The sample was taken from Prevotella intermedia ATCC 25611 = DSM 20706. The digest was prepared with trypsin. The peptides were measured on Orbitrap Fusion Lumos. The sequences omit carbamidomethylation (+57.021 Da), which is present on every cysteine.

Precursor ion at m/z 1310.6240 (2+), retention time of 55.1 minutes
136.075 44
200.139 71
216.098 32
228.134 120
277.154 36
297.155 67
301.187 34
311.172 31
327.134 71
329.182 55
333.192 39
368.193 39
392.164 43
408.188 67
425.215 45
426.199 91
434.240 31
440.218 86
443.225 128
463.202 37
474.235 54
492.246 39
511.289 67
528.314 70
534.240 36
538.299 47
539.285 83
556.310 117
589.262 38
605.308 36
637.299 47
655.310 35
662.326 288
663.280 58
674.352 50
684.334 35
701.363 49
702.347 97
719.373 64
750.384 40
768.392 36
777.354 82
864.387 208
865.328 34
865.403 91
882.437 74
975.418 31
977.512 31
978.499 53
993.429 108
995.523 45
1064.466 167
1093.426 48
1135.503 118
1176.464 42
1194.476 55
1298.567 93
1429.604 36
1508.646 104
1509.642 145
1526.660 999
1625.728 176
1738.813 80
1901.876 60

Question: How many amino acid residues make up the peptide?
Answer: It contains 24 residues.

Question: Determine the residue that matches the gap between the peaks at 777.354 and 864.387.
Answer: Gap of 87.033 observed, consistent with residue mass 87.032 for serine (S).

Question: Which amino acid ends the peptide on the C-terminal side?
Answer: Residue: lysine (K).

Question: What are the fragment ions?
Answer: y2 +WK at 333.192, y3 +T at 434.240, y5 +GN at 605.308, y6 +G at 662.326, y7 +D at 777.354, y8 +S at 864.387, y9 +E at 993.429, y10 +A at 1064.466, y11 +A at 1135.503, y12 +Y at 1298.567, y13 +M at 1429.604, y14 +P at 1526.660, y15 +V at 1625.728, y16 +L at 1738.813, y17 +Y at 1901.876, b2 +NL at 228.134, b5 +SAG at 443.225, b6 +I at 556.310, b7 +Y at 719.373, b8 +Y at 882.437, b9 +L at 995.523, y9-H2O at 975.418, y14-H2O at 1508.646, y14-NH3 at 1509.642, b3-H2O at 297.155, b4-H2O at 368.193, b5-H2O at 425.215, b5-NH3 at 426.199, b6-H2O at 538.299, b6-NH3 at 539.285, b7-H2O at 701.363, b7-NH3 at 702.347, b8-NH3 at 865.403, b9-H2O at 977.512, b9-NH3 at 978.499, a2 at 200.139, a6 at 528.314, internal NT at 216.098, internal IY at 277.154, internal YY at 327.134, internal LSAG at 329.182, internal PMY at 392.164, internal IYY at 440.218, internal PMYA at 463.202, internal PMYAA at 534.240, internal PMYAAE at 663.280, immonium Y at 136.075

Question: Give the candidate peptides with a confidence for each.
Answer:
1) NLSAGIYYLVPMYAAESDGGNTWK [very strong, 99%]

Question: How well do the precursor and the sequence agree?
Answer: Using the theoretical m/z of 1310.6230, one obtains an error of +0.7 ppm.